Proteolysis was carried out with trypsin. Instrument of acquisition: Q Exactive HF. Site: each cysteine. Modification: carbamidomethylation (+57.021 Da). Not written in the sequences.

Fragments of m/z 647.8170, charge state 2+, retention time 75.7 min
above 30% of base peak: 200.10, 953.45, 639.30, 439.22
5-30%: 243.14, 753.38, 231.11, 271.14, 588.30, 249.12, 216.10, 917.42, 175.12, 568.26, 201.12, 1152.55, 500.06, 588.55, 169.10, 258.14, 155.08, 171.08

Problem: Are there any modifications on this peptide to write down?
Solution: None to report.

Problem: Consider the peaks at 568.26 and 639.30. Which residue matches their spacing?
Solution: Spacing 71.04 -> alanine (A), residue mass 71.04.

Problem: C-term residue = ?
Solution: Lysine, written K.

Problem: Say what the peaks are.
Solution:
y3 +YEK 439.22
y4 +E 568.26
y5 +A 639.30
y8 +NSL 953.45
y11 +GAA 1152.55
b3 +AAG 200.10
b4 +A 271.14
y2-H2O 258.14
a4 243.14
internal-SL 201.12

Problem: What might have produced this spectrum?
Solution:
- AAGAANSLAEYEK 0.99

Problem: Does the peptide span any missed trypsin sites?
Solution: The peptide contains none.

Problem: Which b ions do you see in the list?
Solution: b3 and b4.